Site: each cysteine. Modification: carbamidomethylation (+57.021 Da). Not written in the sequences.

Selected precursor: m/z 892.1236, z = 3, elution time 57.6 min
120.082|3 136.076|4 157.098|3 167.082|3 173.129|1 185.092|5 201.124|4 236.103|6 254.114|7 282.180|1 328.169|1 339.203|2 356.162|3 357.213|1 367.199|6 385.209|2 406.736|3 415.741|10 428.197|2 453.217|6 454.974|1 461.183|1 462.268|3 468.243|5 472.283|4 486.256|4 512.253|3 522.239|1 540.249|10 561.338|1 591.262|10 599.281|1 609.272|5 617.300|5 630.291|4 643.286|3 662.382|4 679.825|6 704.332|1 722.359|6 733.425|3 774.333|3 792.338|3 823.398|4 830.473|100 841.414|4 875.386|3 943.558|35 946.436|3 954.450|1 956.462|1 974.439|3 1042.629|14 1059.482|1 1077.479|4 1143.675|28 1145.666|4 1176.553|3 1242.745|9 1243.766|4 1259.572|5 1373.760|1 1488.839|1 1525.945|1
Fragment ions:
* 462.27 = y4
* 561.34 = y5 +V
* 662.38 = y6 +T
* 733.43 = y7 +A
* 830.47 = y8 +P
* 415.74 = y8(2+)
* 943.56 = y9 +I
* 472.28 = y9(2+)
* 1042.63 = y10 +V
* 1143.68 = y11 +T
* 1242.75 = y12 +V
* 356.16 = b3 +(-17.03)-QML
* 453.22 = b4 +P
* 540.25 = b5 +S
* 841.41 = b8 +SIT
* 1059.48 = b10 +MS
* 406.74 = y8-H2O(2+)
* 522.24 = b5-H2O
* 609.27 = b6-H2O
* 722.36 = b7-H2O
* 823.40 = b8-H2O
* 954.45 = b9-H2O
* 328.17 = a3
* 512.25 = a5
* 157.10 = internal PS-CO
* 167.08 = internal PS-H2O
* 173.13 = internal SI-CO
* 185.09 = internal PS
* 201.12 = internal SI
* 282.18 = internal IPA
* 385.21 = internal LPSS
* 486.26 = internal PSSIT
* 617.30 = internal PSSITM
Proposed peptides:
1) (-17.03)-QMLPSSITMSQGGMVTVIPATVVTSR (confidence 99%)
Mods: cyclisation to pyroglutamate on the N-terminus
Cleavages seen: 14 of 25
Source protein: TOX high mobility group box family member 4 (TOX4, O94842)
Position in protein: 373-398
Observed mass: 2673.349 Da

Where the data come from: The biological source of the sample is Homo sapiens. The sample was digested using trypsin. Note that fragmentation was by HCD.